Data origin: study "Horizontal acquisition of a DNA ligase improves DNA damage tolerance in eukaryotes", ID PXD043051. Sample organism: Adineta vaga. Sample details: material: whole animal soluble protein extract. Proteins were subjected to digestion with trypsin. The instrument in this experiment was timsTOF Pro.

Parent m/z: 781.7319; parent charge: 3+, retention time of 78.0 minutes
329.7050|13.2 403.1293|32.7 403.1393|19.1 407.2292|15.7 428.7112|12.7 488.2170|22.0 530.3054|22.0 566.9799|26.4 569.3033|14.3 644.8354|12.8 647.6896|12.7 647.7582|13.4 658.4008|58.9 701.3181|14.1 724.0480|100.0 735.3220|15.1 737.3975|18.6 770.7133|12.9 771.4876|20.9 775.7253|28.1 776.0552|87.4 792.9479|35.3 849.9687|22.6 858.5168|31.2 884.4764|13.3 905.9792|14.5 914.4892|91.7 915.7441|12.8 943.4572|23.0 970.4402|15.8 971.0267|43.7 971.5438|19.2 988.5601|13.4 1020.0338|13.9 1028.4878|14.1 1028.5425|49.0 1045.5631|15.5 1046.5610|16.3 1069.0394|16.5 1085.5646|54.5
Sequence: [Acetyl]-MNDIENLRQEAESLKNQIR
Chance of being right: 99%
Mods: acetylation on the N-terminus | Molecular formula: C96H163N31O35S | Error: +3.8 ppm | Explained intensity: 69% | Observed mass: 2342.174 Da | Order not fixed by the main ion series: L7-R8, Q9-E12, N16-R19
Fragment annotation:
329.7050|13.2[y5++] 403.1293|32.7[b3] 403.1393|19.1[?] 407.2292|15.7[?] 428.7112|12.7[?] 488.2170|22.0[?] 530.3054|22.0[y4] 566.9799|26.4[?] 569.3033|14.3[?] 644.8354|12.8[?] 647.6896|12.7[y16+++] 647.7582|13.4[?] 658.4008|58.9[y5] 701.3181|14.1[?] 724.0480|100.0[y18+++] 735.3220|15.1[?] 737.3975|18.6[?] 770.7133|12.9[?] 771.4876|20.9[y6] 775.7253|28.1[precursor-H2O+++] 776.0552|87.4[precursor-NH3+++] 792.9479|35.3[y13++] 849.9687|22.6[y14++] 858.5168|31.2[y7] 884.4764|13.3[?] 905.9792|14.5[y15-NH3++] 914.4892|91.7[y15++] 915.7441|12.8[?] 943.4572|23.0[?] 970.4402|15.8[?] 971.0267|43.7[y16++] 971.5438|19.2[?] 988.5601|13.4[?] 1020.0338|13.9[y17-NH3++] 1028.4878|14.1[b8] 1028.5425|49.0[y17++] 1045.5631|15.5[?] 1046.5610|16.3[?] 1069.0394|16.5[?] 1085.5646|54.5[y18++]